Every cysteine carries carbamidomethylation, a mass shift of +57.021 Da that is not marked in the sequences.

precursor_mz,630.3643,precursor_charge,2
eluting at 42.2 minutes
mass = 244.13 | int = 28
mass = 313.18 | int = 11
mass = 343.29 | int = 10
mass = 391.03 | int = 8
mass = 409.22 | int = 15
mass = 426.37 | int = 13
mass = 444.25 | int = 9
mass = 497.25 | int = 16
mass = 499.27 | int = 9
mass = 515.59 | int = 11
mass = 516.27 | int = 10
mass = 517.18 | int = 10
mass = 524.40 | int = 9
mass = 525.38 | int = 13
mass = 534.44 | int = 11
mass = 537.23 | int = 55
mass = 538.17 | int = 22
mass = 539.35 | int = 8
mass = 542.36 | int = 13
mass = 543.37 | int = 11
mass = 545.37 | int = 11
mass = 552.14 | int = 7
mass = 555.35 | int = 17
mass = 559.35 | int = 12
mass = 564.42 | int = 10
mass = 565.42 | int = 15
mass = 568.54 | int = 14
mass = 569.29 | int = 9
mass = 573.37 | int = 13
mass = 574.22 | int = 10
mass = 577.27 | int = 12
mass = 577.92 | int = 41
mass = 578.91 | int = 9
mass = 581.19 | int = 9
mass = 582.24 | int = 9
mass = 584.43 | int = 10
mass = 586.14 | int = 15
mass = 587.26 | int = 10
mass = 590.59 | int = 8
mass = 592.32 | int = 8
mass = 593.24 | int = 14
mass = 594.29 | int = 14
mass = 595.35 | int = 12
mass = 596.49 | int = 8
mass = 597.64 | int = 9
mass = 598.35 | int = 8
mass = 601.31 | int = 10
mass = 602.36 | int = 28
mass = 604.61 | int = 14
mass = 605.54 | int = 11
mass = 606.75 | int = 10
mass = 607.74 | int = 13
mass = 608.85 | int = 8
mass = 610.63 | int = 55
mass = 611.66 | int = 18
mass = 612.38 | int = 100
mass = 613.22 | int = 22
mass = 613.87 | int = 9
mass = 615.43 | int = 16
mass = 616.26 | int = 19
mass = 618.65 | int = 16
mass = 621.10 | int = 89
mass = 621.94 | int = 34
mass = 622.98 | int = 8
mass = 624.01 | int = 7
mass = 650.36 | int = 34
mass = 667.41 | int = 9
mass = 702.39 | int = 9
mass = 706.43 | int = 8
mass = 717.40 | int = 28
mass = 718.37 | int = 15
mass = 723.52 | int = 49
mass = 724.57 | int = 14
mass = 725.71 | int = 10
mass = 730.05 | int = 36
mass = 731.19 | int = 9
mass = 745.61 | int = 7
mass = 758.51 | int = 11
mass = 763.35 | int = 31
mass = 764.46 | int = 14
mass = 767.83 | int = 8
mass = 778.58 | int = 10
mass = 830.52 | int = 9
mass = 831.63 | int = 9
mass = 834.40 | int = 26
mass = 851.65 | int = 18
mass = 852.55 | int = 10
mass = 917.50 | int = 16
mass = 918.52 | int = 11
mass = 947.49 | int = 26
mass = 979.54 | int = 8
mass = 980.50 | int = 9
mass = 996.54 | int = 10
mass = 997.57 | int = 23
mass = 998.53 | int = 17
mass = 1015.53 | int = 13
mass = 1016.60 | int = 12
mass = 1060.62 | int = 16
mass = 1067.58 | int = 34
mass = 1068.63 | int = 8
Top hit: AQILALLKSESS
Chance of being right: 99%
PTMs: none
Molecular formula: C55H98N14O19
Theoretical neutral mass: 1258.7133 Da
Share of listed intensity explained: 32%
Observed mass: 1258.714 Da
Termini: one end was not made by the enzyme
Order not fixed by the main ion series: A1-Q2, K8-E10
Annotation: parent-H2O++ = 621.10, y5 = 537.23, b7 = 723.52, b11++ = 577.92, b10 = 1067.58, y6 = 650.36, y7 = 763.35, y9 = 947.49, y8 = 834.40, y5 isotope = 538.17, b5 = 497.25, y10 = 1060.62, b4-NH3 or y4 = 409.22, b7 isotope = 724.57, y7 isotope = 764.46, b4 or b8++ = 426.37, b3 = 313.18, b7-NH3 = 706.43, b10 isotope = 1068.63, b6-H2O = 592.32

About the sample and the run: Sample details: run type: standard; material: synthetic tryptic peptide pool. Tandem mass spectra were obtained on Orbitrap Fusion ETD by means of CID fragmentation. Low-resolution MS/MS; allow 0.5 m/z on fragment masses. Sample: chemically synthesised peptides.